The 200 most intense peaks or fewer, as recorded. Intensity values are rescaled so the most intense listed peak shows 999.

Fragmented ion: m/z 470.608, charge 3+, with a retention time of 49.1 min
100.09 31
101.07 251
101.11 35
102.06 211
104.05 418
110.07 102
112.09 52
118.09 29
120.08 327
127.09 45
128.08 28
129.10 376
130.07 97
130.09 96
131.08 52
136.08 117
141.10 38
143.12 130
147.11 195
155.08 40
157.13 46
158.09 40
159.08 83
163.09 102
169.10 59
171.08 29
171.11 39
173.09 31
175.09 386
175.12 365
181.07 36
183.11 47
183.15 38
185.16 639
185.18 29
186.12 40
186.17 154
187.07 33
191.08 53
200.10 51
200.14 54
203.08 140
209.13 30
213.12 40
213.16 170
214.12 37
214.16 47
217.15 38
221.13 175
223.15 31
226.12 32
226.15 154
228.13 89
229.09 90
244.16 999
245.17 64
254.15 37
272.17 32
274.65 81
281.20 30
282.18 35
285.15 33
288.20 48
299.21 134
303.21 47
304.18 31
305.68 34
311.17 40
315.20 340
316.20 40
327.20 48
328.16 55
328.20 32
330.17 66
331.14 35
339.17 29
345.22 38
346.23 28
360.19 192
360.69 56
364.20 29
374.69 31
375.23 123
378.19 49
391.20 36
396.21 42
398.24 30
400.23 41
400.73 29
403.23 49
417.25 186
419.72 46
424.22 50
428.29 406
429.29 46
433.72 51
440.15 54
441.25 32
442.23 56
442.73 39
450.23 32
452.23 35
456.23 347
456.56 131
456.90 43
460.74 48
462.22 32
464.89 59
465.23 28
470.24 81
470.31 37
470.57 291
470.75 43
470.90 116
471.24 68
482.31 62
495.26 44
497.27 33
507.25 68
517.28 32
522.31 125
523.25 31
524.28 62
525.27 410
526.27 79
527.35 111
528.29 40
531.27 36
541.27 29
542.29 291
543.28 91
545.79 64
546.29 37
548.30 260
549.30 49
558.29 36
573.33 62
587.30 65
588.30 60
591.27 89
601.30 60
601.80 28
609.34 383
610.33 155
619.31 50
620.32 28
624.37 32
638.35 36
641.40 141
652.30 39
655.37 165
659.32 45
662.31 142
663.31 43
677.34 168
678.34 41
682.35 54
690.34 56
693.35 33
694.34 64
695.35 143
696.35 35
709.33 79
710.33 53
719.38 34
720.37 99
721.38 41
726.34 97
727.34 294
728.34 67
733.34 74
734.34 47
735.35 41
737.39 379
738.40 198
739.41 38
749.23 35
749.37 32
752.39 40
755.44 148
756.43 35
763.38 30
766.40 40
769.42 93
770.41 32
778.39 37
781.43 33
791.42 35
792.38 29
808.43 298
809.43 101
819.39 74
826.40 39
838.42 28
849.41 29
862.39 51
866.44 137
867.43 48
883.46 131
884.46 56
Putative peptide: KAVENINNVLAPK
Confidence: 99%
Modifications: none
Chemical formula: C62H108N18O19
Theoretical neutral mass: 1408.8038 Da
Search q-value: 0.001
Cleavage: one end was not made by the enzyme
Fragment assignments: 101.11 is a1, 102.06 is imm E, 129.10 is y1-H2O, 130.09 is y1-NH3, 141.10 is b3-H2O++, 147.11 is y1, 183.11 is b2-NH3, 200.14 is b2, 226.15 is y2-H2O, 244.16 is y2, 245.17 is y2 13C, 281.20 is b3-H2O, 282.18 is b3-NH3, 299.21 is b3, 315.20 is y3, 316.20 is y3 13C, 327.20 is internal-NVL, 328.16 is internal-NNV, 328.20 is b6++, 398.24 is internal-NVLA, 428.29 is y4, 429.29 is y4 13C, 433.72 is b8-NH3++, 441.25 is internal-INNV, 442.23 is b8++, 442.73 is b8++ 13C, 524.28 is b5-H2O, 525.27 is b5-NH3, 526.27 is b5-NH3 13C, 527.35 is y5, 542.29 is b5, 624.37 is y6-NH3, 638.35 is b6-NH3, 641.40 is y6, 655.37 is b6, 752.39 is b7-NH3, 755.44 is y7, 769.42 is b7, 866.44 is b8-NH3, 867.43 is b8-NH3 13C, 883.46 is b8, 884.46 is b8 13C

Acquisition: Derived from Marchantia polymorpha. The sample: run type: fraction series; material: thallus with rhizoids; pooled conditions: Tak-1, Tak-2, Mpfer-1, Mpmri-1; extract: strong cation exchange fractionation; fraction: SCX fraction 8. The sample was digested using trypsin. Fragmentation: HCD; instrument: Q Exactive Plus.